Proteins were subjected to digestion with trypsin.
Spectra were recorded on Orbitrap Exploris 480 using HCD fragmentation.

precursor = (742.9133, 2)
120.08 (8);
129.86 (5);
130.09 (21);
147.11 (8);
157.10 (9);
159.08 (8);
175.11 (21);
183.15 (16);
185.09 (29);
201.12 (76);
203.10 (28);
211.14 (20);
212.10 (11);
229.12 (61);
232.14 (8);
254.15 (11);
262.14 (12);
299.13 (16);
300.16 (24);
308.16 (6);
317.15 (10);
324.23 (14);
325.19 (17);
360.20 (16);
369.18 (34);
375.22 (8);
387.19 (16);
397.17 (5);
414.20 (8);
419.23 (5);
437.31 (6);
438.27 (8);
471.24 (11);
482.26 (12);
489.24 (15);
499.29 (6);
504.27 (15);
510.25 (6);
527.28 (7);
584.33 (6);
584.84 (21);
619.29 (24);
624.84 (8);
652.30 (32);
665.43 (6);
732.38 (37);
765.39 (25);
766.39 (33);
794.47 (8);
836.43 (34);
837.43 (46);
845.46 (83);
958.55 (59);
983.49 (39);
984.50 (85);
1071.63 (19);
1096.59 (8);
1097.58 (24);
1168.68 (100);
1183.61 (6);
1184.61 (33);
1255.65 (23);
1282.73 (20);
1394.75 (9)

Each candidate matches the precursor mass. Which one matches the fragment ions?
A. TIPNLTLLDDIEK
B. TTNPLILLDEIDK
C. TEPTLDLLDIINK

B

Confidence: 99%
Peak assignments: 147.11 (y1), 262.14 (y2), 375.22 (y3), 504.27 (y4), 619.29 (y5), 732.38 (y6), 845.46 (y7), 958.55 (y8), 1071.63 (y9), 1168.68 (y10), 584.84 (y10^2), 1282.73 (y11), 203.10 (b2), 317.15 (b3), 414.20 (b4), 527.28 (b5), 130.09 (y1-NH3), 185.09 (b2-H2O), 299.13 (b3-H2O), 397.17 (b4-NH3), 510.25 (b5-NH3), 175.11 (a2), 499.29 (a5), 324.23 (internal PLI), 325.19 (internal NPL), 437.31 (internal PLIL), 438.27 (internal NPLI), 471.24 (internal LLDE), 665.43 (internal PLILLD)
Looks chimeric with: DIASLFALYEQGR [z=2] - 229.12 (b2), 232.14 (y2), 300.16 (b3), 360.20 (y3), 387.19 (b4), 489.24 (y4), 652.30 (y5), 765.39 (y6), 836.43 (y7), 983.49 (y8), 1183.61 (y10)